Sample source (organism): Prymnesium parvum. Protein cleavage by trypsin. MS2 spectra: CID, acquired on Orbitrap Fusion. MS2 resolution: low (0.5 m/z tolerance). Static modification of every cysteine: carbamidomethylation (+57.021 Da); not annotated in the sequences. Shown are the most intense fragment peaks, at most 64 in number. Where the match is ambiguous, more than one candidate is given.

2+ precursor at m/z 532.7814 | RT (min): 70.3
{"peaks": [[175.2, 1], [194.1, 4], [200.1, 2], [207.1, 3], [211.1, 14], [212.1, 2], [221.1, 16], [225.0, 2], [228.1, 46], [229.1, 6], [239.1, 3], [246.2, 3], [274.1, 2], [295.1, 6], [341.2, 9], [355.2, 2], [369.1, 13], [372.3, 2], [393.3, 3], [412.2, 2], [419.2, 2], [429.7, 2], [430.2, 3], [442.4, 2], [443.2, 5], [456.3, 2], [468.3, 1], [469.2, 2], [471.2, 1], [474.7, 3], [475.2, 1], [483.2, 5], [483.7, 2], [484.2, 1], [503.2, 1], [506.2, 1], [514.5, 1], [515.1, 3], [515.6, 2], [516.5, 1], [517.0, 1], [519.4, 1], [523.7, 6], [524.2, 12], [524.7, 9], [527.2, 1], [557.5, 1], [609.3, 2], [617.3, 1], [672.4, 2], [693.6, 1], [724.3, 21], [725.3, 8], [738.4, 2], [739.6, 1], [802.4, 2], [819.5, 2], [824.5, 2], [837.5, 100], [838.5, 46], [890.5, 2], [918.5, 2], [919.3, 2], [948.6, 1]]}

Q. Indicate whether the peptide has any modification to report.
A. No, none.

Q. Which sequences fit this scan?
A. VQLDTDFVK - 99%

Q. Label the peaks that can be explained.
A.
mz,ion
200.1,a2
211.1,b2-NH3
228.1,b2
246.2,y2
341.2,b3
393.3,y3
456.3,b4
483.2,y8++
524.7,precursor-NH3++
609.3,y5
724.3,y6
725.3,y6 isotope
802.4,b7-NH3
837.5,y7
838.5,y7 isotope

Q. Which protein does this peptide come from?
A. ABC transporter domain-containing protein (AB1Y20_017959, A0AB34JM39), residues 181 to 189.

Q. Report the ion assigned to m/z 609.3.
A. m/z 609.3 is identified as y5, representing the last 5 residues (TDFVK), charge 1+.

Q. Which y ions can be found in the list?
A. y2, y3, y5, y6, y7 and y8.

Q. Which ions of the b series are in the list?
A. b2, b3 and b4.